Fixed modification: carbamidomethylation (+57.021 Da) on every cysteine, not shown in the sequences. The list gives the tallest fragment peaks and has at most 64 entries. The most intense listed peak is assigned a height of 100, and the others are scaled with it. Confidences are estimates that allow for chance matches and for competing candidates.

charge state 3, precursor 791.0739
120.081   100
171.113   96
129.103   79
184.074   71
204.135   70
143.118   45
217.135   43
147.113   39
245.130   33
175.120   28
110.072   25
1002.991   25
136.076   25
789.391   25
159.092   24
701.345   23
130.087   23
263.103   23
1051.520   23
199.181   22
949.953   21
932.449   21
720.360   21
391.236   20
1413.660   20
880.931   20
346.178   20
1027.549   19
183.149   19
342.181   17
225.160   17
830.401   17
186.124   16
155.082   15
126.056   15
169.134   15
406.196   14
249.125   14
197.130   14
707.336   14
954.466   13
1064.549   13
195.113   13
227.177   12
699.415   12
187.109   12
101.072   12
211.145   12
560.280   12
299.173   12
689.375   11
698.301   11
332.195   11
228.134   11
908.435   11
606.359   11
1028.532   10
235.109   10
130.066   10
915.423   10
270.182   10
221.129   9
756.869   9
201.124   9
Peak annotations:
147.113 → y1
204.135 → y2
406.196 → y4
698.301 → y6
908.435 → y8
1064.549 → y9
1413.660 → y12
707.336 → y12 2+
756.869 → y13 2+
830.401 → y14 2+
880.931 → y15 2+
954.466 → y16 2+
1002.991 → y17 2+
1051.520 → y18 2+
701.345 → y18 3+
171.113 → b2
270.182 → b3
129.103 → y1-H2O
130.087 → y1-NH3
186.124 → y2-H2O
187.109 → y2-NH3
143.118 → a2
169.134 → VP-CO internal
183.149 → PI-CO internal
195.113 → PP internal
197.130 → VP internal
211.145 → PI internal
217.135 → PF-CO internal
221.129 → FT-CO internal
235.109 → SF internal
245.130 → PF internal
249.125 → FT internal
263.103 → FD internal
342.181 → PPF internal
346.178 → PFT internal
120.081 → imm F
136.076 → imm Y
Peptide call: VAVPPFTFVSFDRPIYESDGK - firm
Molecular formula: C112H163N25O32
Monoisotopic mass: 2370.1896 Da
Matched intensity: 67%
Cleavages seen: 14 of 20
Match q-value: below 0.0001
From protein: Translocation complex component (NCU00169, Q7RXN9)
Residues: 563-583
Species: Neurospora crassa

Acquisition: This one is from Neurospora crassa. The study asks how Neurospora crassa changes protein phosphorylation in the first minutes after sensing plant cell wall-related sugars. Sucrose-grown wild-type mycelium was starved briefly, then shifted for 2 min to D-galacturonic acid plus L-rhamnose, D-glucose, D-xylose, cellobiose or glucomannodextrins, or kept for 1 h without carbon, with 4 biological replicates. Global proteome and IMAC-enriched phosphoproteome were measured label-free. Experimental condition: strain: FGSC 2489; genotype: wild type; medium: Vogel's salts, pre-grown on 2% sucrose; treatment: D-xylose; dose: 2 mM; time: 2 minute. Digestion of the proteins employed trypsin. Data acquired on Q Exactive.